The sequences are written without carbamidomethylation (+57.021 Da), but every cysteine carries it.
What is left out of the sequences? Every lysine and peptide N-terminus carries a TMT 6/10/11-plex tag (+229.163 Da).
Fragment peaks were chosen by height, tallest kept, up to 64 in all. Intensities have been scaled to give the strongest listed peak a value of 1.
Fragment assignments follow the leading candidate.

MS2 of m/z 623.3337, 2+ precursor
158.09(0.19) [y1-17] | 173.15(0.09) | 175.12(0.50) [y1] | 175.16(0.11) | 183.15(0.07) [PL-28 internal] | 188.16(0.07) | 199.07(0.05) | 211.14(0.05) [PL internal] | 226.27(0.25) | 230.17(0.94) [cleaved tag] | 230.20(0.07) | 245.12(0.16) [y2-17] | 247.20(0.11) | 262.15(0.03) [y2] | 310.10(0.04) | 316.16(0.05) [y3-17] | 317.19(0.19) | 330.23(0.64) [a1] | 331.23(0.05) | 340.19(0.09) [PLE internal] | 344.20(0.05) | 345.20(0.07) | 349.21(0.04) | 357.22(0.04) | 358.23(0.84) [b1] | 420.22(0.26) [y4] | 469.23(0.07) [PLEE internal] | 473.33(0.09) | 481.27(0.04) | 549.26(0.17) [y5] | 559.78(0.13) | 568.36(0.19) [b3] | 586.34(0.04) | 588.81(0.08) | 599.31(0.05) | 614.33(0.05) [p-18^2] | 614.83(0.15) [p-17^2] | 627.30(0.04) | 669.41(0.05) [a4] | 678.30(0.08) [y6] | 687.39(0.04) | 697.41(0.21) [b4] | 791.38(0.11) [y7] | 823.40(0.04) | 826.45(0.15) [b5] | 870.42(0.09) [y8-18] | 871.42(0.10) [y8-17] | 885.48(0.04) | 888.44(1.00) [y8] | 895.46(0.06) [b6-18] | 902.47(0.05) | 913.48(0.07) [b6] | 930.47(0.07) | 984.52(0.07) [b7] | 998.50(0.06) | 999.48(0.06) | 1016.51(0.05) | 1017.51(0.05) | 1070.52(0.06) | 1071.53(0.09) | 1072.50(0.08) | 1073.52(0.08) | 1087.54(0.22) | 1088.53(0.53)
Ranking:
1. QPLEESASR (99%)
PTMs: only the fixed ones
Elemental formula: C49[13C]4H89N14[15N]O19
Calculated mass: 1244.6564 Da
Precursor mass error: -2.8 ppm
Matched intensity: 67%
Bonds covered: 8 of 8
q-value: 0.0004
Organism: Homo sapiens
Measured neutral mass: 1244.653 Da

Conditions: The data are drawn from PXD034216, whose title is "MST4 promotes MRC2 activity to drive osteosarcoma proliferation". The sample was taken from Homo sapiens. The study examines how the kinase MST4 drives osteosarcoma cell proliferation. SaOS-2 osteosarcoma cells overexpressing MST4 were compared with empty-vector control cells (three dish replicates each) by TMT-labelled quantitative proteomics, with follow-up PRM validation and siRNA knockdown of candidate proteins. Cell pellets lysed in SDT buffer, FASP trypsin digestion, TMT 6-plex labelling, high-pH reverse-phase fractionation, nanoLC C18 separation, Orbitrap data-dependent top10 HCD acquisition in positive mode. Sample conditions: strain: SaOS-2; material: osteosarcoma cells; tmt mix: MST4 overexpression and empty vector control, three replicates each. Peptides were produced with trypsin as the protease. Instrument: Orbitrap Fusion, HCD.